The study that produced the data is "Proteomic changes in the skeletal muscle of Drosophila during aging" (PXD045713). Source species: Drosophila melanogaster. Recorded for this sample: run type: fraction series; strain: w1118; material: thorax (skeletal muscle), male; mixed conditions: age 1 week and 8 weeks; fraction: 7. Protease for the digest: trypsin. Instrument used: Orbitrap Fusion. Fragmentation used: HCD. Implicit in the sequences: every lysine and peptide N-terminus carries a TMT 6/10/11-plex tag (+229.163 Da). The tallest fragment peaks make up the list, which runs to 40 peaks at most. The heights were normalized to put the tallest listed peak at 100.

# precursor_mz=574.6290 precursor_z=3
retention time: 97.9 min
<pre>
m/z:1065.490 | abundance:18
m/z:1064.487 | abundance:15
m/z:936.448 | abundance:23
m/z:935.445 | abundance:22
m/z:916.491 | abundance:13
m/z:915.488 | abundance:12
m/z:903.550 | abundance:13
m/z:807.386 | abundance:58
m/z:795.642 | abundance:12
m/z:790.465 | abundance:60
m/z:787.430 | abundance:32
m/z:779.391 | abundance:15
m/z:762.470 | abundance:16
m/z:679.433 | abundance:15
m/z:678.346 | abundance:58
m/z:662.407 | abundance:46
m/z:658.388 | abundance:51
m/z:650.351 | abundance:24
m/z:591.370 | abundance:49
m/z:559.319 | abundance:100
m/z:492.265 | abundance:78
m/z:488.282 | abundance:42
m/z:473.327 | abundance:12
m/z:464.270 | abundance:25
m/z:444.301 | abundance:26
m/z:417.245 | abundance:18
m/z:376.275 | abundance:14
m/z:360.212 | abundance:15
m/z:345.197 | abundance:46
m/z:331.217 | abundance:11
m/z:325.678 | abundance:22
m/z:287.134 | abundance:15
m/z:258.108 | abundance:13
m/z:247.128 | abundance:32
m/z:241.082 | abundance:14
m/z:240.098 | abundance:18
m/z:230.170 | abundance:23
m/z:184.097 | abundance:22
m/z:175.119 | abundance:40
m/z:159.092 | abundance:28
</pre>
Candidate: DFWEQEVAAIER (very strong, 99%)
Intensity explained: 67% | Bonds covered: 10 of 11 | Species: Drosophila melanogaster | Neutral mass: 1720.865 Da | Stretches of unproven order: I10-E11
Explained peaks: 175.119 -> y1; 417.245 -> y3; 488.282 -> y4; 559.319 -> y5; 658.388 -> y6; 787.430 -> y7; 915.488 -> y8; 345.197 -> b1; 492.265 -> b2; 678.346 -> b3; 807.386 -> b4; 935.445 -> b5; 1064.487 -> b6; 287.134 -> y2-NH3; 464.270 -> a2; 650.351 -> a3; 779.391 -> a4; 240.098 -> internal EQ-H2O; 258.108 -> internal EQ; 159.092 -> W immonium; 230.170 -> cleaved tag; 916.491 -> y8 iso1; 936.448 -> b5 iso1; 1065.490 -> b6 iso1